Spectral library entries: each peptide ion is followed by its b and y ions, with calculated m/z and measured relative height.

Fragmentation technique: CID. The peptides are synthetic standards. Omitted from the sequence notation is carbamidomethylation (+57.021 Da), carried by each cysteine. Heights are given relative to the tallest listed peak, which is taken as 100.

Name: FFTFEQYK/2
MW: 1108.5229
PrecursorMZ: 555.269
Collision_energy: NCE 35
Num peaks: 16
284.142 1 y(4)^2
295.144 29 b(2)
310.176 3 y(2)
357.676 1 y(5)^2
396.192 9 b(3)
408.200 2 y(6)^2
438.235 3 y(3)
481.735 2 y(7)^2
543.260 1 b(4)
567.277 8 y(4)
672.303 1 b(5)
714.346 20 y(5)
800.361 2 b(6)
815.393 100 y(6)
962.462 4 y(7)
963.425 4 b(7)

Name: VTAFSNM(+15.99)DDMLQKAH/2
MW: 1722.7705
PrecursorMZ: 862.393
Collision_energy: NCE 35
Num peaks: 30
355.209 17 y(3)
419.229 6 b(4)
483.267 13 y(4)
506.261 16 b(5)
552.744 2 y(9)^2
596.352 23 y(5)
609.766 10 y(10)^2
620.304 5 b(6)
653.282 31 y(11)^2
726.816 56 y(12)^2
727.392 97 y(6)
749.339 9 b(13)^2
762.334 100 y(13)^2
767.339 16 b(7)
784.858 32 b(14)^2
812.858 44 y(14)^2
842.419 62 y(7)
882.366 20 b(8)
957.446 31 y(8)
997.393 19 b(9)
1104.481 12 y(9)
1128.434 12 b(10)
1218.524 36 y(10)
1241.518 14 b(11)
1305.556 47 y(11)
1369.576 24 b(12)
1452.625 5 y(12)
1497.671 17 b(13)
1523.662 5 y(13)
1568.708 75 b(14)

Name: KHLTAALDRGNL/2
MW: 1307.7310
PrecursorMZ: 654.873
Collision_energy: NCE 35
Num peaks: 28
246.145 1 y(2)
266.161 5 b(2)
303.166 1 y(3)
344.193 1 y(6)^2
368.229 1 b(7)^2
379.245 10 b(3)
415.230 1 y(8)^2
459.267 8 y(4)
480.293 3 b(4)
503.793 3 b(9)^2
522.296 3 y(10)^2
532.304 5 b(10)^2
551.330 6 b(5)
574.294 14 y(5)
589.325 56 b(11)^2
590.825 100 y(11)^2
622.367 12 b(6)
687.378 7 y(6)
735.451 8 b(7)
758.416 11 y(7)
829.453 11 y(8)
850.478 5 b(8)
930.500 37 y(9)
1006.579 1 b(9)
1043.584 25 y(10)
1063.601 1 b(10)
1177.644 1 b(11)
1180.643 6 y(11)

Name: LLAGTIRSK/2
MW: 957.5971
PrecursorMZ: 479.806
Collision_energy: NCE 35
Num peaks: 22
147.113 1 y(1)
227.175 32 b(2)
234.145 2 y(2)
252.169 1 y(4)^2
298.213 6 b(3)
302.692 2 y(5)^2
331.203 3 y(6)^2
355.234 1 b(4)
363.237 1 b(7)^2
366.722 71 y(7)^2
390.246 5 y(3)
406.753 1 b(8)^2
423.264 34 y(8)^2
456.282 2 b(5)
503.330 12 y(4)
569.366 1 b(6)
604.378 11 y(5)
661.399 36 y(6)
725.467 4 b(7)
732.436 100 y(7)
812.499 4 b(8)
845.520 3 y(8)